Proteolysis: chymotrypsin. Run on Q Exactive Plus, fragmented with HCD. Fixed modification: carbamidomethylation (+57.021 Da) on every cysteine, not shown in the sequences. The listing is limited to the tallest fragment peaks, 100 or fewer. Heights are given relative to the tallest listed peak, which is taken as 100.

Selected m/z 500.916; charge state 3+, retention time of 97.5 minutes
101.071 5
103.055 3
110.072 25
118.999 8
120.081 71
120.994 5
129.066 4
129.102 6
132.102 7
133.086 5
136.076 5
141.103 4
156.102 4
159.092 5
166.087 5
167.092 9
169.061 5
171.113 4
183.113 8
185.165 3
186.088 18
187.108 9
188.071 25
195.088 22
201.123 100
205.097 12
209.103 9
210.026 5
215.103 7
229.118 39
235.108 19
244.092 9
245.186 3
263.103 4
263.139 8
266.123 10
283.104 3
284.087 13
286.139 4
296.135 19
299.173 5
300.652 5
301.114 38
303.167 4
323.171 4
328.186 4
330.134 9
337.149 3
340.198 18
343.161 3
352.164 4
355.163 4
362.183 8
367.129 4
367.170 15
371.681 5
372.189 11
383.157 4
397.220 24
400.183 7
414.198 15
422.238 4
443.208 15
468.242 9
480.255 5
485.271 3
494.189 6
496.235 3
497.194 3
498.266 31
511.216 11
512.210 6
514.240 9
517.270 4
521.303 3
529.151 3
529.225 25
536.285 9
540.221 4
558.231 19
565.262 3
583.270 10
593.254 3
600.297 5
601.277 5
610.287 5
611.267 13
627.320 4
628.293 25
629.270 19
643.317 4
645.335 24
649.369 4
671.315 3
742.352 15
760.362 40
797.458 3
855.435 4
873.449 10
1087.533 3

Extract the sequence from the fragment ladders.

The neutral mass of the precursor (m/z 500.916, 3+) is 1499.726 Da.

y series, reading in from the C-terminus, initial value water plus a proton (19.018):
y1 132.102: +113.084 = L/I
y3 340.198: +208.096 = a gap that may be A + H (this step gives no order)
y4 397.220: +57.022 = G
y5 498.266: +101.046 = T
y6 645.335: +147.069 = F
y7 760.362: +115.027 = D
y8 873.449: +113.087 = L/I
y10 1087.533: +214.084 = a gap that may be D + V (this step gives no order)
Taking the last y ion from MH+ leaves 413.20 = a stretch that the mass alone does not identify

Take a proton (1.007) as the start and read the b series from the N-terminus:
b2 229.118: +228.111 = a gap that may be D + L/I, or E + V, or M + P (this step gives no order)
b3 286.139: +57.021 = G
b4 414.198: +128.059 = Q
b5 529.225: +115.027 = D
b6 628.293: +99.068 = V

The steps fix (228.111 Da)GQDVLDFTG(208.096 Da)L, where a mass stands for residues that they leave open. I and L are not distinguished.

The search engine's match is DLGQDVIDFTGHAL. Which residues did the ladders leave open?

DL weighs 228.111, for the gap of 228.111.
HA weighs 208.096, for the gap of 208.096.
Calculated mass 1499.726 Da; observed 1499.726 Da.

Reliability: very strong, 99%
Annotation: 101.071 is Imm-Q | 110.072 is Imm-H | 120.081 is Imm-F | 132.102 is y1+ | 167.092 is int. GH-CO | 171.113 is int. LG | 186.088 is int. GQ | 187.108 is int. DV-CO | 195.088 is int. GH | 201.123 is a2+ | 209.103 is int. HA | 215.103 is int. DV | 229.118 is b2+ | 235.108 is int. DF-CO | 244.092 is int. QD | 263.103 is int. DF | 266.123 is int. GHA | 286.139 is b3+ | 296.135 is int. TGH | 299.173 is int. LGQ | 301.114 is int. GQD | 323.171 is y6++ | 328.186 is int. DVI | 340.198 is y3+ | 343.161 is int. QDV | 367.170 is int. TGHA | 371.681 is y7-H2O++ | 397.220 is y4+ | 400.183 is int. GQDV | 414.198 is b4+ | 480.255 is y5-H2O+ | 498.266 is y5+ | 511.216 is b5-H2O+ | 529.225 is b5+ | 600.297 is a6+ | 610.287 is b6-H2O+ | 611.267 is b6-NH3+ | 627.320 is y6-H2O+ | 628.293 is b6+ | 645.335 is y6+ | 742.352 is y7-H2O+ | 760.362 is y7+ | 855.435 is y8-H2O+ | 873.449 is y8+ | 1087.533 is y10+